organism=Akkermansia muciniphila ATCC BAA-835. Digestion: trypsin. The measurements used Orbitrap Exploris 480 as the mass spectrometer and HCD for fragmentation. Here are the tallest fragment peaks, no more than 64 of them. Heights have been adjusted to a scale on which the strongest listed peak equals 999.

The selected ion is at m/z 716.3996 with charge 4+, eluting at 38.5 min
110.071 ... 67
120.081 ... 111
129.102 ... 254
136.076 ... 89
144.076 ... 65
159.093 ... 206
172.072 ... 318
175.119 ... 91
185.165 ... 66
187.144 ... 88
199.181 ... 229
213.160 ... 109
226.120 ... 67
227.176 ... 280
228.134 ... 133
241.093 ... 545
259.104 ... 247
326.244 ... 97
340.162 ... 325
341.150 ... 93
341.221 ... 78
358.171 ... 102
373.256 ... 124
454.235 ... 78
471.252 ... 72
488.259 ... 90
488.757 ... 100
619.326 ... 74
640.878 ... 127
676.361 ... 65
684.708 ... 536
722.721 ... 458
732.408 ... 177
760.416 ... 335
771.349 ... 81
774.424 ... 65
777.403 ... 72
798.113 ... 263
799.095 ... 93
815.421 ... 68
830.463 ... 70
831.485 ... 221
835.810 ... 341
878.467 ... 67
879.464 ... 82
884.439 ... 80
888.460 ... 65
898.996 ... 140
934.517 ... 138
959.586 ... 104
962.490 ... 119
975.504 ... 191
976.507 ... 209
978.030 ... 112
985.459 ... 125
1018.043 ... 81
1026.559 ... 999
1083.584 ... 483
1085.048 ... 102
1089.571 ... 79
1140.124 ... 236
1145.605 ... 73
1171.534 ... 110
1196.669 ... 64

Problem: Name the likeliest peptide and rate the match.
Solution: NGSVLLINPSASASRDHALKVIMDVVR
P(correct): 0.99

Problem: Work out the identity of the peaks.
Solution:
* 175.119 = y1
* 373.256 = y3
* 619.326 = y5
* 732.408 = y6
* 831.485 = y7
* 959.586 = y8
* 640.878 = y11^2
* 898.996 = y16^2
* 934.517 = y17^2
* 978.030 = y18^2
* 1026.559 = y19^2
* 684.708 = y19^3
* 1083.584 = y20^2
* 722.721 = y20^3
* 1140.124 = y21^2
* 760.416 = y21^3
* 1196.669 = y22^2
* 798.113 = y22^3
* 835.810 = y23^3
* 172.072 = b2
* 259.104 = b3
* 358.171 = b4
* 471.252 = b5
* 1018.043 = y19-NH3^2
* 241.093 = b3-H2O
* 340.162 = b4-H2O
* 341.150 = b4-NH3
* 454.235 = b5-NH3
* 144.076 = a2
* 185.165 = VL-CO internal
* 199.181 = LL-CO internal
* 213.160 = VL internal
* 227.176 = LL internal
* 228.134 = IN internal
* 326.244 = VLL internal
* 341.221 = LIN internal
* 110.071 = immonium H
Probably mixed in: TLDERTDPGWPTTWFAPR, 3+, precursor 716.01. Ions: y5 676.361, y6 777.403, y8 975.504, b9 985.459, b10 1171.534